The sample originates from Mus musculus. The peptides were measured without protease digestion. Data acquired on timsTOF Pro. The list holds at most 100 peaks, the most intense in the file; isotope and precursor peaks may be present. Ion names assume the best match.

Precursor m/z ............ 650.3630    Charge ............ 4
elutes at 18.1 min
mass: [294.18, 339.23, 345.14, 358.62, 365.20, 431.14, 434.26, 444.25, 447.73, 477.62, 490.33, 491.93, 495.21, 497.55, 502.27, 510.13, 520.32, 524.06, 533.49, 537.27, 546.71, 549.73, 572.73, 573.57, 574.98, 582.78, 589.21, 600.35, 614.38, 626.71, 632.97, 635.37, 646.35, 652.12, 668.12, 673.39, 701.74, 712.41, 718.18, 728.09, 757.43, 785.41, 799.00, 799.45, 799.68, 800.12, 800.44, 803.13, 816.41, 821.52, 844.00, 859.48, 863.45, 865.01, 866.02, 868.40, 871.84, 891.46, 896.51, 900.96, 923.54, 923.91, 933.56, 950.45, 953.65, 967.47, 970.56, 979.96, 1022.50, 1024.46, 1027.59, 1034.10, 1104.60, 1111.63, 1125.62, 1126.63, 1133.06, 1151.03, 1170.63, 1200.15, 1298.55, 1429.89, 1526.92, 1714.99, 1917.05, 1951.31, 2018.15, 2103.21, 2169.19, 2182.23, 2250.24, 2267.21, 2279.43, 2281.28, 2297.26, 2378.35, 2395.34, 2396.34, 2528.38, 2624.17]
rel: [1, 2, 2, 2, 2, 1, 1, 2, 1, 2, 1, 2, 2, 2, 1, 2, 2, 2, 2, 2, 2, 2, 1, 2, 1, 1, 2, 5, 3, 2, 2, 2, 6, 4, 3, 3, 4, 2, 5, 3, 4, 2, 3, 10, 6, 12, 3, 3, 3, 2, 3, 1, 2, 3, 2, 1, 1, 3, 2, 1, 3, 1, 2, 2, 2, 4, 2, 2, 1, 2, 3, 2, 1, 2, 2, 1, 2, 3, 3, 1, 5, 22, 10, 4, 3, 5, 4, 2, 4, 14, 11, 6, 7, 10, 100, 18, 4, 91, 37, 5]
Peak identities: y(19) (2297.26), y(20) (2396.34), y(12) (1429.89), y(20)-H2O (2378.35), y(18) (2182.23), y(20)³⁺ (799.45), y(18)³⁺ (728.09), y(7) (821.52), b(9)-NH3 (1024.46), PLK internal (339.23), y(2) (294.18)
Assignment: AMVDNWRPAQPLKNRKIKASFK, probability 0.90
Modified residues: none
Calculated monoisotopic mass: 2597.4377 Da
Error: -5.7 ppm
Share of listed intensity explained: 47%
Bonds covered: 6 of 21
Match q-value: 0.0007
From protein: Carbonic anhydrase 2 (Ca2, P00920)
Neutral mass: 2597.423 Da
Stretches of unproven order: A1-M2, N5-Q10, P11-R15, K16-S20, F21-K22